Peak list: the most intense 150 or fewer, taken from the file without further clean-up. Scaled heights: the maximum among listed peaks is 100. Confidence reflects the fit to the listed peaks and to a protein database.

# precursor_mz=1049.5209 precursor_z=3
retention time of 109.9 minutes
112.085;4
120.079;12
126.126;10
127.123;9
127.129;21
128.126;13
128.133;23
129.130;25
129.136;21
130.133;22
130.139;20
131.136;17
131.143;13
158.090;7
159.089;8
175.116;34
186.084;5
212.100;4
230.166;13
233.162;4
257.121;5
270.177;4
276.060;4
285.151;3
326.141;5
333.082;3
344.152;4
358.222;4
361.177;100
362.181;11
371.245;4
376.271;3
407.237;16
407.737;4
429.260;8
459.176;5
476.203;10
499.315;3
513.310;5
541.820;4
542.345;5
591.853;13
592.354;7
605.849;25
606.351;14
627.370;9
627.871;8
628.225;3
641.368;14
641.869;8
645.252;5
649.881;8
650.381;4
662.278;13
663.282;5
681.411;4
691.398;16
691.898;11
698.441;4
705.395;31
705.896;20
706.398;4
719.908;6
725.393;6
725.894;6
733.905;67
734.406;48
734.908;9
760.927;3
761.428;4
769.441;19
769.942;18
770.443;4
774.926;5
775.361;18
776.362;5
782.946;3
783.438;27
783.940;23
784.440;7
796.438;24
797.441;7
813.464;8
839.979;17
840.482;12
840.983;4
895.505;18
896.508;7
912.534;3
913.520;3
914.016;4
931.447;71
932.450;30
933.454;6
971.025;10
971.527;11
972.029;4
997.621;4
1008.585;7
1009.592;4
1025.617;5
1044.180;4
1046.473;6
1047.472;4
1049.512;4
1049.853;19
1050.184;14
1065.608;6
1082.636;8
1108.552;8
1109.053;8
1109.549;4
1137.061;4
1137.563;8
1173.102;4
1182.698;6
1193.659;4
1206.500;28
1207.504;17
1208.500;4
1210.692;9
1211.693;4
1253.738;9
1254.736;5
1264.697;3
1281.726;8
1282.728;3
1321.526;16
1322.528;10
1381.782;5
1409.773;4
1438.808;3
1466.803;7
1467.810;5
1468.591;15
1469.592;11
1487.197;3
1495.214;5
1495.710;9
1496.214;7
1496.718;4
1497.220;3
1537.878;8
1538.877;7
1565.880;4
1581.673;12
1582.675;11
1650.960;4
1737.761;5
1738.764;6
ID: [+229.1629]-GAALRDVLGQAQGVLFDC[+57.0215]DGVLWN[+0.9840]GER
P(correct): 99%
PTMs: a TMT 6/10/11-plex tag on the N-terminus, carbamidomethylation on C18 and deamidation on N24
Calculated mass: 3145.5818 Da
Matched intensity: 85%
Bond coverage: 24 of 26
Source protein: Chronophin (Pdxp, P60487)
Protein positions: 9-35
Protein's organism: Mus musculus
Marked peaks: 175.116 is y1+, 361.177 is y3+, 476.203 is y4+, 662.278 is y5+, 775.361 is y6+, 931.447 is y8+, 1046.473 is y9+, 1206.500 is y10+, 1321.526 is y11+, 1468.591 is y12+, 1581.673 is y13+, 1737.761 is y15+, 358.222 is b2+, 429.260 is b3+, 542.345 is b4+, 698.441 is b5+, 813.464 is b6+, 407.237 is b6++, 912.534 is b7+, 1025.617 is b8+, 513.310 is b8++, 1082.636 is b9+, 541.820 is b9++, 1210.692 is b10+, 605.849 is b10++, 1281.726 is b11+, 641.368 is b11++, 1409.773 is b12+, 705.395 is b12++, 1466.803 is b13+, 733.905 is b13++, 1565.880 is b14+, 783.438 is b14++, 839.979 is b15++, 913.520 is b16++, 971.025 is b17++, 1108.552 is b19++, 1137.061 is b20++, 158.090 is y1-NH3+, 344.152 is y3-NH3+, 459.176 is y4-NH3+, 645.252 is y5-NH3+, 681.411 is b5-NH3+, 796.438 is b6-NH3+, 895.505 is b7-NH3+, 1008.585 is b8-NH3+, 1065.608 is b9-NH3+, 1193.659 is b10-NH3+, 1264.697 is b11-NH3+, 725.393 is b13-NH3++, 774.926 is b14-NH3++, 997.621 is a8+, 1182.698 is a10+, 1253.738 is a11+, 1381.782 is a12+, 1438.808 is a13+, 1537.878 is a14+, 1049.512 is p+++, 186.084 is internal GQ, 257.121 is internal GQA, 270.177 is internal VLG, 276.060 is internal DC[+57.0215], 285.151 is internal QGV, 333.082 is internal C[+57.0215]DG, 112.085 is imm. R-NH3, 120.079 is imm. F, 159.089 is imm. W, 230.166 is whole tag, 126.126 is reporter ion, 127.123 is reporter ion, 127.129 is reporter ion, 128.126 is reporter ion, 128.133 is reporter ion, 129.130 is reporter ion, 129.136 is reporter ion, 130.133 is reporter ion, 130.139 is reporter ion, 131.136 is reporter ion, 131.143 is reporter ion, 362.181 is y3+ isotope, 407.737 is b6++ isotope, 606.351 is b10++ isotope, 641.869 is b11++ isotope, 663.282 is y5+ isotope, 705.896 is b12++ isotope, 706.398 is b12++ 2nd isotope, 725.894 is b13-NH3++ isotope, 734.406 is b13++ isotope, 734.908 is b13++ 2nd isotope, 776.362 is y6+ isotope, 783.940 is b14++ isotope, 784.440 is b14++ 2nd isotope, 797.441 is b6-NH3+ isotope, 840.482 is b15++ isotope, 840.983 is b15++ 2nd isotope, 896.508 is b7-NH3+ isotope, 914.016 is b16++ isotope, 932.450 is y8+ isotope, 933.454 is y8+ 2nd isotope, 971.527 is b17++ isotope, 972.029 is b17++ 2nd isotope, 1009.592 is b8-NH3+ isotope, 1047.472 is y9+ isotope, 1109.053 is b19++ isotope, 1109.549 is b19++ 2nd isotope, 1137.563 is b20++ isotope, 1207.504 is y10+ isotope, 1208.500 is y10+ 2nd isotope, 1211.693 is b10+ isotope, 1254.736 is a11+ isotope, 1282.728 is b11+ isotope, 1322.528 is y11+ isotope, 1467.810 is b13+ isotope, 1469.592 is y12+ isotope, 1538.877 is a14+ isotope, 1582.675 is y13+ isotope, 1738.764 is y15+ isotope

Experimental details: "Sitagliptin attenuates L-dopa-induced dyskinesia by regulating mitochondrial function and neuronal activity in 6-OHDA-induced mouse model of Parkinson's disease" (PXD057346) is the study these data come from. This one is from Mus musculus. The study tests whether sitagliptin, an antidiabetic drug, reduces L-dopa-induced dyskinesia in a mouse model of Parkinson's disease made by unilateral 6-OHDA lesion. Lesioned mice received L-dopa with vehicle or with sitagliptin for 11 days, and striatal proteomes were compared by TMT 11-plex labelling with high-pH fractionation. Sample details: run type: fraction series; material: striatum; mixed conditions: vehicle + L-dopa and sitagliptin + L-dopa; fraction: fraction 11. Enzyme: trypsin. Peptides were fragmented with HCD and the spectra were recorded on Orbitrap Exploris 240.